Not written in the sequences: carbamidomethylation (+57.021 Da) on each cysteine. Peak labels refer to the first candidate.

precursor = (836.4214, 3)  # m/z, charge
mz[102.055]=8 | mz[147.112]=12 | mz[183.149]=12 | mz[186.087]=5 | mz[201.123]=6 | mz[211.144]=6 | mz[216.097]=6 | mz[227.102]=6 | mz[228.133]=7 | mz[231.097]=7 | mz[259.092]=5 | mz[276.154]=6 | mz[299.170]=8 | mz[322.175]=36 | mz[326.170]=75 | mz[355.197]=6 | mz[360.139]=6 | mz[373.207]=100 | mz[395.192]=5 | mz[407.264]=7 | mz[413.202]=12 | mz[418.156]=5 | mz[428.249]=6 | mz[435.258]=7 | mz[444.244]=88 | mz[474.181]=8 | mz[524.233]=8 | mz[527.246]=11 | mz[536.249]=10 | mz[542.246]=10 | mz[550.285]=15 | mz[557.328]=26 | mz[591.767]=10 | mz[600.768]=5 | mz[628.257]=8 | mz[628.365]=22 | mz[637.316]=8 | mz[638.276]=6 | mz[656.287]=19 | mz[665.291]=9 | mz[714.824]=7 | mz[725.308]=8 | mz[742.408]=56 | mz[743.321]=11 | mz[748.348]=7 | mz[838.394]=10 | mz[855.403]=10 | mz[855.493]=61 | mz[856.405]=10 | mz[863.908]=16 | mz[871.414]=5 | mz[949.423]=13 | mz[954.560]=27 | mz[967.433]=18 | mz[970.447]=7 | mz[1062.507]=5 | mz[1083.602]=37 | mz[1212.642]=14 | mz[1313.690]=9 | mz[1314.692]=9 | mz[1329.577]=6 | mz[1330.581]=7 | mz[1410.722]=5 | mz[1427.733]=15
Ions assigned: imm(E) 102.055, y1 147.112, int(LP-CO) 183.149, int(NA) 186.087, int(SI) 201.123, int(LP) 211.144, int(NT) 216.097, int(PE) 227.102, int(IN) 228.133, int(TE) 231.097, int(EE) 259.092, y2 276.154, int(INA) 299.170, b3 322.175, int(PLD) 326.170, y3-H2O 355.197, int(TEE) 360.139, y3 373.207, a4 407.264, int(PLDS) 413.202, int(SENS) 418.156, y8²⁺ 428.249, b4 435.258, y4 444.244, int(NTEE) 474.181, int(PLDSE) 542.246, b5 550.285, y5 557.328, y6 628.365, b6 637.316, int(PLDSEN) 656.287, y7 742.408, b7-H2O 748.348, y8 855.493, b9-H2O 949.423, y9 954.560, b9 967.433, b10-H2O 1062.507, y10 1083.602, y11 1212.642, y12 1313.690, y12+i 1314.692, y13 1427.733
Possible identities:
1) (-17.03)-QLPLDSENSINTEEVINAIAPEK 99%
PTMs: cyclisation to pyroglutamate on the N-terminus; Monoisotopic mass: 2506.2439 Da; Matched intensity: 83%; Species: Homo sapiens; Residues whose order the peaks leave open: Q1-P3, E7-S9

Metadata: The sample is from Homo sapiens. Sample details: clinical group: histologically normal; time: adult; material: liver; extract: basic reversed-phase peptide fractionation; method: basic reversed-phase fractionation, LTQ Orbitrap Velos; fraction: 11. The fragmentation method was HCD.